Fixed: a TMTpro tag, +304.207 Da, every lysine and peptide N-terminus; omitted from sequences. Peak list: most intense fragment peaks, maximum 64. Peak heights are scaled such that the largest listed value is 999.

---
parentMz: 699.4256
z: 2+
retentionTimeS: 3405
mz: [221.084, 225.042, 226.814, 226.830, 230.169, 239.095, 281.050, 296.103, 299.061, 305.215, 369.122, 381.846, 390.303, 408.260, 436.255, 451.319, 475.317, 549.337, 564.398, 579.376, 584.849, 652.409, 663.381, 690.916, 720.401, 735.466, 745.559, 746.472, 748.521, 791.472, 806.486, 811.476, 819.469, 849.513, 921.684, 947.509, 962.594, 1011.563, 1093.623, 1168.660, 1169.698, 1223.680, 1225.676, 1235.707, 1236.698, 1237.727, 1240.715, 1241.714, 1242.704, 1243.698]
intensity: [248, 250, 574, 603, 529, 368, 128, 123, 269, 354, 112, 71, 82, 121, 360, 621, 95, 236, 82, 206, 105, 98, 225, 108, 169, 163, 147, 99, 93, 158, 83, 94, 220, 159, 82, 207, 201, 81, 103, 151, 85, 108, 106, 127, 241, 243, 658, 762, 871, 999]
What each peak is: 451.319: y1, 579.376: y2, 735.466: y4, 849.513: y5, 962.594: y6, 436.255: b1, 549.337: b2, 663.381: b3, 720.401: b4, 819.469: b5, 408.260: a1, 791.472: a5, 690.916: precursor-NH3(2+), 305.215: tag ion
Peptide call: MLNGVQK, very strong, 99%
Chemical formula: C49[13C]14H110N12[15N]4O16S | Monoisotopic mass: 1396.8358 Da | Error: +0.6 ppm | Intensity explained: 27% | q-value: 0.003 | Observed mass: 1396.837 Da

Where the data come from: The digest was prepared with trypsin. Acquisition instrument: Orbitrap Fusion Lumos.